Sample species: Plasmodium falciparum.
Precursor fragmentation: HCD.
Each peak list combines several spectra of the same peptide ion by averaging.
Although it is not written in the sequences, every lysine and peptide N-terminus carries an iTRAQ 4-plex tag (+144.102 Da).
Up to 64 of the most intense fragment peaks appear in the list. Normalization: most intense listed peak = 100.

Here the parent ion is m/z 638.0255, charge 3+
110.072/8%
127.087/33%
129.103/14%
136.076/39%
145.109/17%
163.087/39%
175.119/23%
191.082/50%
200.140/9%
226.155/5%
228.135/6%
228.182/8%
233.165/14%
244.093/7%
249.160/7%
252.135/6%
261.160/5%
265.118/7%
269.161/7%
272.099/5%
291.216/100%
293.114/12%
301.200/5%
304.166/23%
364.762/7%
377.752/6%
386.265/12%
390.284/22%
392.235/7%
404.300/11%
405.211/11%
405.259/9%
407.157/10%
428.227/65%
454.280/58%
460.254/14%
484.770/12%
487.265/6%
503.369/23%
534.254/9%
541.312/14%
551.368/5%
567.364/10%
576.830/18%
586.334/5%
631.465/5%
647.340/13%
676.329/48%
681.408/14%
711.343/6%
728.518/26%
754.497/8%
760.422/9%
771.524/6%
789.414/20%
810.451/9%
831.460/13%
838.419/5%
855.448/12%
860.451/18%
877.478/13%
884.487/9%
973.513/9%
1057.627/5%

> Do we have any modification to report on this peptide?
No, there is none to report.

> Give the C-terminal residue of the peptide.
Arginine, i.e. R.

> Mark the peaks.
175.119 (y1), 304.166 (y2), 405.211 (y3), 534.254 (y4), 647.340 (y5), 760.422 (y6), 831.460 (y7), 1057.627 (y9), 855.448 (b7), 428.227 (b7^2), 484.770 (b8^2), 541.312 (b9^2), 576.830 (b10^2), 838.419 (b7-NH3), 681.408 (b12-NH3^2), 145.109 (tag ion)

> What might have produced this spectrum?
GPVREGDILALLETER 0.99

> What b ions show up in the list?
b7, b8, b9 and b10.

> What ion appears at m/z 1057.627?
m/z 1057.627 is assigned as y9, that is, the last 9 residues (ILALLETER), charge 1+.

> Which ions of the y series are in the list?
y1, y2, y3, y4, y5, y6, y7 and y9.